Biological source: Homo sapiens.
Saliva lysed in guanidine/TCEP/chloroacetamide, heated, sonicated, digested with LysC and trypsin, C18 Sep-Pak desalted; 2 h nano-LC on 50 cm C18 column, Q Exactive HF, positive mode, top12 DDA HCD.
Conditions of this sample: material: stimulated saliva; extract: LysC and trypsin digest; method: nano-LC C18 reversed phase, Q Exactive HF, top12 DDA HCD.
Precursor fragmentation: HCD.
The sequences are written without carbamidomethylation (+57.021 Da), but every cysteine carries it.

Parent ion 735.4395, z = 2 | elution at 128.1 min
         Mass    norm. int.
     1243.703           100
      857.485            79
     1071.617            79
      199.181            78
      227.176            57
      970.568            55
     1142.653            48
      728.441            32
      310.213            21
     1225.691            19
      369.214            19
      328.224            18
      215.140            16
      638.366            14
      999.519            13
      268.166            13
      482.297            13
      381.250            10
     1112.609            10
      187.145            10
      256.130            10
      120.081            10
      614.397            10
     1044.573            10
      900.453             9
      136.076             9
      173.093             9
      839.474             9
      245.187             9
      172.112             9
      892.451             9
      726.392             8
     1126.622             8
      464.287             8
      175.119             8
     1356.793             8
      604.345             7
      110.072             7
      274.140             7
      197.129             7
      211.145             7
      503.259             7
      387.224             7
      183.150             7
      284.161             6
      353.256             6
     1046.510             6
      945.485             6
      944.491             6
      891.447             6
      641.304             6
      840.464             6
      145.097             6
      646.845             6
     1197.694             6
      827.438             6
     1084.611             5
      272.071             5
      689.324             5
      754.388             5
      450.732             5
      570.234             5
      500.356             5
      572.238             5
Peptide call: ILTATIENNRVIL
Confidence in the match: firm
Chemical formula: C65H116N18O20
Error: +2.1 ppm
Source protein: Keratin, type I cytoskeletal 13 (KRT13, P13646)
Position in protein: 166-178
Observed mass: 1468.864 Da
Residues whose order the peaks leave open: none
Fragment assignments: y11 at 1243.703, y7 at 857.485, y9 at 1071.617, a2 at 199.181, b2 at 227.176, y8 at 970.568, y10 at 1142.653, y6 at 728.441, b3-H2O at 310.213, b11 at 1225.691, b3 at 328.224, LT internal at 215.140, b5-H2O at 482.297, b4-H2O at 381.250, LT-CO internal at 187.145, TAT-H2O internal at 256.130, y5 at 614.397, TA internal at 173.093, y7-H2O at 839.474, y2 at 245.187, b10 at 1126.622, y12 at 1356.793, b11-H2O++ at 604.345, TAT internal at 274.140, LT-H2O internal at 197.129, LTAT internal at 387.224, y7-NH3 at 840.464, TA-CO internal at 145.097, a11 at 1197.694, y4 at 500.356